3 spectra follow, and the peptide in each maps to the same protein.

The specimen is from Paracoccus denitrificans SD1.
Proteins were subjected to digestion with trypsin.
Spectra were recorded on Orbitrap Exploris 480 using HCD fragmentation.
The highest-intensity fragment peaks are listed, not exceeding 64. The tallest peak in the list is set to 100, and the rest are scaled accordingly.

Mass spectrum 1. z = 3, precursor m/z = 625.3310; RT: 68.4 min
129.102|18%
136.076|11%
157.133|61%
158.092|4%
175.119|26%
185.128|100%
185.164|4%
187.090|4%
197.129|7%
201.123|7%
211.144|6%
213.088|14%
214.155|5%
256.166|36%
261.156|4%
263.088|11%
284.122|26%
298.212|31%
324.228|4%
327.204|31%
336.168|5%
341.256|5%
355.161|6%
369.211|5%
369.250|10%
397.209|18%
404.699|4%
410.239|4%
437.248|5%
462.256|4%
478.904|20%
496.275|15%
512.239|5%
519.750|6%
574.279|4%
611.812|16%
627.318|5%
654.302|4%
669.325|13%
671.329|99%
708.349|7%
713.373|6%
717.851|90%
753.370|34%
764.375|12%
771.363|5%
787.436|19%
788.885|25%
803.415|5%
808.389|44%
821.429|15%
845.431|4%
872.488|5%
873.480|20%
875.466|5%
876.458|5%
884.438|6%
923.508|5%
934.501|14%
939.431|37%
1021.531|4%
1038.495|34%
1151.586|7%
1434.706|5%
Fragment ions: 157.133 a2 | 158.092 y1-NH3 | 175.119 y1 | 185.128 b2 | 213.088 internal-PD | 256.166 internal-ALA | 284.122 internal-APD | 298.212 b3 | 327.204 internal-ALAA | 336.168 y6 2+ | 341.256 a4 | 355.161 internal-AAPD | 369.250 b4 | 397.209 internal-PDAI | 404.699 y7 2+ | 496.275 internal-PDAIV | 519.750 y9 2+ | 574.279 y5 | 611.812 y11 2+ | 627.318 internal-PDAIVM | 654.302 y6-NH3 | 669.325 y12 2+ | 671.329 y6 | 717.851 y13 2+ | 753.370 y14 2+ | 788.885 y15 2+ | 808.389 y7 | 845.431 y16 2+ | 939.431 y8 | 1038.495 y9 | 1151.586 y10 | 1434.706 y13
Assignment: LALAAPDAIVMHPGPMNR, confident

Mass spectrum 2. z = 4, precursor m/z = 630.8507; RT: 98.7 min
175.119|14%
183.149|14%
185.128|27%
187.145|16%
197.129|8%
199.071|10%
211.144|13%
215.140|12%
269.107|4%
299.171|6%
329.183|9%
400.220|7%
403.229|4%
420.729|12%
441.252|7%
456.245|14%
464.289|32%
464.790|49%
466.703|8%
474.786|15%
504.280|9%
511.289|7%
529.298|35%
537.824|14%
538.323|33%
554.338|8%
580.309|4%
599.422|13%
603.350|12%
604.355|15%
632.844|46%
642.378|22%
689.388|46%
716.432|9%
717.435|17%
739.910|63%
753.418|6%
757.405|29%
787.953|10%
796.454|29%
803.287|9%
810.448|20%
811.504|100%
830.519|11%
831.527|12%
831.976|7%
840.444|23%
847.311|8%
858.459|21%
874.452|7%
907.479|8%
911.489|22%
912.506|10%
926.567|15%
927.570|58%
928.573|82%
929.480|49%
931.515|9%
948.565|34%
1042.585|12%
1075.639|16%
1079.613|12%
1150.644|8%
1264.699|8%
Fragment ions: 175.119 y1 | 187.145 internal-TL-CO | 197.129 internal-TL-H2O | 215.140 internal-TL | 269.107 internal-MH | 299.171 internal-LNA | 329.183 internal-TLN | 400.220 internal-TLNA | 420.729 b8-H2O 2+ | 456.245 b9-H2O 2+ | 474.786 y8 2+ | 511.289 b5-H2O | 529.298 b5 | 538.323 internal-PDLLV | 599.422 y5 | 632.844 y11 2+ | 642.378 b6 | 689.388 y12 2+ | 739.910 y13 2+ | 757.405 b7 | 787.953 y14-NH3 2+ | 796.454 y14 2+ | 811.504 y7 | 831.976 y15 2+ | 840.444 b8-H2O | 858.459 b8 | 911.489 b9-H2O | 929.480 b9 | 948.565 y8 | 1042.585 b10 | 1079.613 y9 | 1150.644 y10 | 1264.699 y11
Assignment: KGETLIDTALTLNAMHPDLLVVR, confident
Apparently also in the isolation window: ALFPLLVTVER (2+), giving 185.128 b2 | 403.229 y3 | 504.280 y4 | 603.350 y5 | 716.432 y6 | 926.567 y8

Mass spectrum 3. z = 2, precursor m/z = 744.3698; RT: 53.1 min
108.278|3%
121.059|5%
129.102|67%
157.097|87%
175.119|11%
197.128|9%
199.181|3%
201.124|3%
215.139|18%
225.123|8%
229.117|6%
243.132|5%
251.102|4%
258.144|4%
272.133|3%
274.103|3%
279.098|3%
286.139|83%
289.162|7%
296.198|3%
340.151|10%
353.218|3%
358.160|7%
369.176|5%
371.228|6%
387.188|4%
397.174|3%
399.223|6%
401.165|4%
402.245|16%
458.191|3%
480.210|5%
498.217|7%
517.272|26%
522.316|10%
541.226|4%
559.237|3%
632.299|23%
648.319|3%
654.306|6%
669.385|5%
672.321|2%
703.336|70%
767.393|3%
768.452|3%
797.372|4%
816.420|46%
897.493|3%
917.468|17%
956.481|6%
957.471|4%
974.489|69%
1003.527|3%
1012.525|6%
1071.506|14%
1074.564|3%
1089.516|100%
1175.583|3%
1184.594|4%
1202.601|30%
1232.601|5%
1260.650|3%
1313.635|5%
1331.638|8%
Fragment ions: 129.102 a2 | 157.097 b2 | 175.119 y1 | 197.128 internal-TI-H2O | 201.124 internal-VE-CO | 215.139 internal-TI | 225.123 internal-EI-H2O | 229.117 internal-VE | 243.132 internal-EI | 258.144 a3 | 272.133 y2-NH3 | 274.103 internal-DGT | 286.139 b3 | 289.162 y2 | 340.151 internal-EID-H2O | 358.160 internal-EID | 371.228 a4 | 387.188 internal-IDGT | 399.223 b4 | 402.245 y3 | 458.191 internal-DDIN | 517.272 y4 | 632.299 y5 | 654.306 b7-H2O | 672.321 b7 | 703.336 y6 | 767.393 b8-H2O | 816.420 y7 | 917.468 y8 | 956.481 y9-H2O | 957.471 y9-NH3 | 974.489 y9 | 1071.506 y10-H2O | 1089.516 y10 | 1184.594 y11-H2O | 1202.601 y11 | 1331.638 y12
Assignment: GVEIDGTIADDINR, confident

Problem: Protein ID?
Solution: Aspartate carbamoyltransferase catalytic subunit (pyrB, A1B548).

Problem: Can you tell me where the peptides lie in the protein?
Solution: KGETLIDTALTLNAMHPDLLVVR (85-107), LALAAPDAIVMHPGPMNR (250-267), GVEIDGTIADDINR (268-281).

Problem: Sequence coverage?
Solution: Out of 319 residues, 55; that is 17%.